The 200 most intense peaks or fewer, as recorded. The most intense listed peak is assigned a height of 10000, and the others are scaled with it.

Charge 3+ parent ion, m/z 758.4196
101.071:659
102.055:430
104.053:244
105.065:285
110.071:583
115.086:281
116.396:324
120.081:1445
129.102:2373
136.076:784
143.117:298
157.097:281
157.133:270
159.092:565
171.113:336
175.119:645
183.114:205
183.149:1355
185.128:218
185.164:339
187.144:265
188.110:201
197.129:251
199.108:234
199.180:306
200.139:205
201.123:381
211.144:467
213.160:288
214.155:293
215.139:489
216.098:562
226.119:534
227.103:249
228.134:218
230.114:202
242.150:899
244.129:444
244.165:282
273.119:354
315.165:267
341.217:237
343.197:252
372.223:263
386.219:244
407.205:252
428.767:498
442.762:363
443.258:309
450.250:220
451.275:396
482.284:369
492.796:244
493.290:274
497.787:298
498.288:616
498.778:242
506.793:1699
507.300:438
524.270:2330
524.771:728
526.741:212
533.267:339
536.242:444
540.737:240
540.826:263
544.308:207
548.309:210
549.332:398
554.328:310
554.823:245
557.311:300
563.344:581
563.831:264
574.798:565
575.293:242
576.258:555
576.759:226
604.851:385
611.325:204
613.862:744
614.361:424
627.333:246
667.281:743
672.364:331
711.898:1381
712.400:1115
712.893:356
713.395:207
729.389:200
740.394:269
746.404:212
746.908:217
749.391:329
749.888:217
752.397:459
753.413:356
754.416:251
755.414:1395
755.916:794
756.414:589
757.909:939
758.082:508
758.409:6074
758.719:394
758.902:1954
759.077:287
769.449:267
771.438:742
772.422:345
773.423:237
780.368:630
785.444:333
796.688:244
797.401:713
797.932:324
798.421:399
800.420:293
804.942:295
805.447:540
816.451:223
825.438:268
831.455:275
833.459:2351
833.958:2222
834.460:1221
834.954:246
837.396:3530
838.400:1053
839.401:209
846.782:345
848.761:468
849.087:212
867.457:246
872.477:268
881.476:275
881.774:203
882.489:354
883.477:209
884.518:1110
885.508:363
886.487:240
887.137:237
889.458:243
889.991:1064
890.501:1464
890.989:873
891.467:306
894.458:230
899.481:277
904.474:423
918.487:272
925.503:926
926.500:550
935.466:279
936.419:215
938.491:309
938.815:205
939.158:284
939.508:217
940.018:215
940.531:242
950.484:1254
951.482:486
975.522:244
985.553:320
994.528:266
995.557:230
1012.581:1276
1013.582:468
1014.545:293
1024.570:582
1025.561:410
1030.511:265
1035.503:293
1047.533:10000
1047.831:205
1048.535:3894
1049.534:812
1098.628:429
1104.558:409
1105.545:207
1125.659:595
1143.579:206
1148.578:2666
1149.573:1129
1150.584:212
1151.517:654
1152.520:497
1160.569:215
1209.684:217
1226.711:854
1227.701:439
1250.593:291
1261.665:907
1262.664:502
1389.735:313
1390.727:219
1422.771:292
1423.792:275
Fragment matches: 175.119 y1, 407.205 y3, 536.242 y4, 667.281 y5, 780.368 y6, 837.396 y7, 950.484 y8, 1047.533 y9, 524.270 y9 2+, 1148.578 y10, 574.798 y10 2+, 1261.665 y11, 1389.735 y12, 244.129 b2, 315.165 b3, 443.258 b4, 544.308 b5, 672.364 b6, 771.438 b7, 386.219 b7 2+, 884.518 b8, 442.762 b8 2+, 1012.581 b9, 506.793 b9 2+, 1125.659 b10, 563.344 b10 2+, 1226.711 b11, 613.862 b11 2+, 1030.511 y9-NH3, 226.119 b2-H2O, 227.103 b2-NH3, 753.413 b7-H2O, 995.557 b9-NH3, 497.787 b9-H2O 2+, 498.288 b9-NH3 2+, 554.328 b10-H2O 2+, 554.823 b10-NH3 2+, 1209.684 b11-NH3, 604.851 b11-H2O 2+, 925.503 b17-NH3 2+, 143.117 int IG-CO, 171.113 int IG, 183.149 int PI-CO, 185.164 int VL-CO, 187.144 int IT-CO, 197.129 int IT-H2O, 199.108 int TP, 200.139 int KA, 211.144 int PI, 213.160 int VL, 214.155 int LQ-CO, 215.139 int IT, 228.134 int QV, 230.114 int TQ, 242.150 int LQ, 341.217 int QVL, 343.197 int QIT, 101.071 imm(Q), 102.055 imm(E), 104.053 imm(M), 507.300 b9 2+ 13C, 524.771 y9 2+ 13C, 614.361 b11 2+ 13C, 754.416 b7-H2O 13C, 838.400 y7 13C, 839.401 y7 13C2, 951.482 y8 13C, 1013.582 b9 13C, 1048.535 y9 13C, 1049.534 y9 13C2, 1149.573 y10 13C, 1150.584 y10 13C2, 1262.664 y11 13C, 1390.727 y12 13C
Peptide candidates:
1. DKAKTQVLQITPIGLMEMTR (0.99)
Chemical formula: C98H173N27O30S2 | Calculated mass: 2272.2283 Da | Precursor mass error: +3.8 ppm | Backbone bonds with an ion: 17 of 19 | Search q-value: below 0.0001 | Protein match: Ribonuclease G (Amuc_0541, B2UP09) | Protein positions: 383-402 | Taxon: Akkermansia muciniphila | Precursor neutral mass: 2272.237 Da | Order not fixed by the main ion series: D1-K2, M18-T19

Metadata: The biological source of the sample is Akkermansia muciniphila ATCC BAA-835. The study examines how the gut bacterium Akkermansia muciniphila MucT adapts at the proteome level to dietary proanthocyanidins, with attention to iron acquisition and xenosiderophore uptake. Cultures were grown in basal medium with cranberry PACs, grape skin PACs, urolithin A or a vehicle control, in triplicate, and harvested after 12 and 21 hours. The digesting enzyme was trypsin. Data were collected with HCD fragmentation on Orbitrap Exploris 480.